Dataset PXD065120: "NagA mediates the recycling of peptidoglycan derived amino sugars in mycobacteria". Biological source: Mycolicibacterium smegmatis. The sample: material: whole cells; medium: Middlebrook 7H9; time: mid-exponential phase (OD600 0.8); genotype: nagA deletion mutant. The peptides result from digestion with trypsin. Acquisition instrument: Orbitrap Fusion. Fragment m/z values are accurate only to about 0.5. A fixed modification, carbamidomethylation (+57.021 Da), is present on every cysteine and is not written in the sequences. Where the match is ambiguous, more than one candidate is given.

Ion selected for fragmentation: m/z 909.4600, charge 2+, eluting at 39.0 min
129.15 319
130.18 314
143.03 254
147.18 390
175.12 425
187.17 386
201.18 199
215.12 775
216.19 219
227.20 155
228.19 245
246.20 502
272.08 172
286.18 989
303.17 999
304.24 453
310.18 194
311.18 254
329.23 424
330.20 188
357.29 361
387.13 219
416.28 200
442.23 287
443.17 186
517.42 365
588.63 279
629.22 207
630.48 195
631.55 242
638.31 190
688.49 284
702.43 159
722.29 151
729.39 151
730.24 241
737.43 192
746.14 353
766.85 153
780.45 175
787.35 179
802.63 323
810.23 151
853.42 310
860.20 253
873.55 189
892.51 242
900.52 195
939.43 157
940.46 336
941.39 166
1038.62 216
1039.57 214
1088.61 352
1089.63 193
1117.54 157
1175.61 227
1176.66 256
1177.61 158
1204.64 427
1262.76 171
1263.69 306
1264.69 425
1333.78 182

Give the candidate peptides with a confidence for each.
VDAAEEDGGTDKITAVVK
Reliability: firm

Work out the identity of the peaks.
ion	m/z
y1	147.18
y2	246.20
y4	416.28
y5	517.42
y6	630.48
y8	873.55
y11	1088.61
y15++	766.85
y16++	802.63
y17++	860.20
b2	215.12
b3	286.18
b4	357.29
b7	730.24
b8	787.35
b15++	737.43
y1-H2O	129.15
y2-H2O	228.19
a2	187.17
a4	329.23
p-H2O++	900.52
y11 13C	1089.63

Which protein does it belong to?
2-isopropylmalate synthase (leuA, I7GGA0), residues 497 to 514.

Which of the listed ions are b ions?
b2, b3, b4, b7, b8 and b15.

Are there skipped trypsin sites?
1 found, after K12.

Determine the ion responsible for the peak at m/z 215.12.
For m/z 215.12, the assignment is b2: the first 2 residues (VD), charge 1+.